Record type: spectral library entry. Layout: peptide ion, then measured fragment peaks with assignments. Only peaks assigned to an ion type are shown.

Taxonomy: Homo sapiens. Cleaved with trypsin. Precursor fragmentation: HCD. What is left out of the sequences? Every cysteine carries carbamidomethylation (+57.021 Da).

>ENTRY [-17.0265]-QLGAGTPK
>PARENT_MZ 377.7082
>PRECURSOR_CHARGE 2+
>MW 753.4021
(101.072, 25%)(imm. Q) (101.108, 6%)(imm. K) (129.066, 26%)(GA internal) (129.103, 53%)(y1-18) (130.087, 13%)(y1-17) (131.082, 3%)(GT-28 internal)
(141.066, 7%)(GT-18 internal) (147.113, 28%)(y1) (159.077, 5%)(GT internal) (197.129, 92%)(a2) (225.124, 50%)(b2) (226.156, 18%)(y2-18)
(228.135, 6%)(y5-18^2) (244.166, 100%)(y2) (254.150, 13%)(a3) (282.145, 10%)(b3) (287.136, 3%)(GAGT internal) (345.215, 6%)(y3)
(384.225, 53%)(y4-18) (402.235, 28%)(y4) (455.262, 3%)(y5-18) (473.274, 8%)(y5) (512.284, 22%)(y6-18) (530.294, 39%)(y6)
Estimated confidence: 0.99

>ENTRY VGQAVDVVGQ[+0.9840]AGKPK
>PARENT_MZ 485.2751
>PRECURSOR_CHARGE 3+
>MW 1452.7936
(129.103, 48%)(a2) (143.119, 8%)(AV-28 internal) (157.098, 15%)(b2) (159.077, 6%)(GQ[+0.9840]-28 internal) (171.114, 6%)(AV internal) (186.089, 29%)(GQ internal)
(186.125, 29%)(GK internal) (187.072, 11%)(GQ[+0.9840] internal) (187.109, 9%)(VD-28 internal) (215.104, 13%)(VD internal) (226.157, 11%)(y2-18) (244.167, 36%)(y2)
(257.126, 29%)(GQA internal) (257.163, 19%)(a3) (285.157, 13%)(b3) (286.141, 21%)(AVD internal) (314.174, 11%)(VDV internal) (315.132, 8%)(GQ[+0.9840]AG internal)
(328.200, 7%)(a4) (343.698, 10%)(y7^2) (356.196, 15%)(b4) (385.211, 17%)(AVDV internal) (393.232, 8%)(y8^2) (414.200, 7%)(QAVD internal)
(429.285, 23%)(y4) (500.327, 38%)(y5) (542.298, 10%)(a6) (552.284, 9%)(b6-18) (553.265, 9%)(b6-17) (570.295, 29%)(b6)
(585.332, 10%)(y12^2) (629.365, 16%)(y6) (640.358, 7%)(y13-18^2) (640.859, 10%)(y13-17^2) (651.356, 4%)(b7-18) (652.338, 9%)(b7-17)
(669.359, 21%)(b7) (677.872, 11%)(y14^2) (686.389, 100%)(y7) (785.457, 38%)(y8) (884.520, 9%)(y9) (999.558, 21%)(y10)
(1098.623, 8%)(y11)
Estimated confidence: 0.99

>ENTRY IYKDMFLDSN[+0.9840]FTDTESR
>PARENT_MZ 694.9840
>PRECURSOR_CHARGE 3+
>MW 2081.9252
(120.081, 58%)(imm. F) (136.076, 32%)(imm. Y) (175.072, 3%)(DS-28 internal) (175.119, 12%)(y1) (201.123, 8%)(LD-28 internal) (203.066, 6%)(DS internal)
(217.082, 12%)(TD internal) (229.118, 14%)(LD internal) (244.129, 3%)(KD internal) (247.073, 6%)(DM internal) (249.160, 30%)(a2) (262.151, 23%)(y2)
(277.153, 13%)(b2) (292.165, 4%)(YK internal) (345.656, 3%)(y6-18^2) (391.194, 9%)(y3) (394.142, 11%)(DMF internal) (407.192, 3%)(YKD internal)
(492.241, 43%)(y4) (520.282, 4%)(b4) (522.235, 8%)(KDMF internal) (607.266, 37%)(y5) (651.312, 7%)(b5) (708.315, 100%)(y6)
(798.386, 22%)(b6) (837.373, 4%)(y7-18) (855.381, 20%)(y7) (903.897, 4%)(y15^2) (911.459, 7%)(b7) (952.411, 4%)(y8-18)
(953.386, 4%)(y8-17) (970.404, 20%)(y8) (1057.445, 15%)(y9) (1172.459, 10%)(y10)
Estimated confidence: 0.99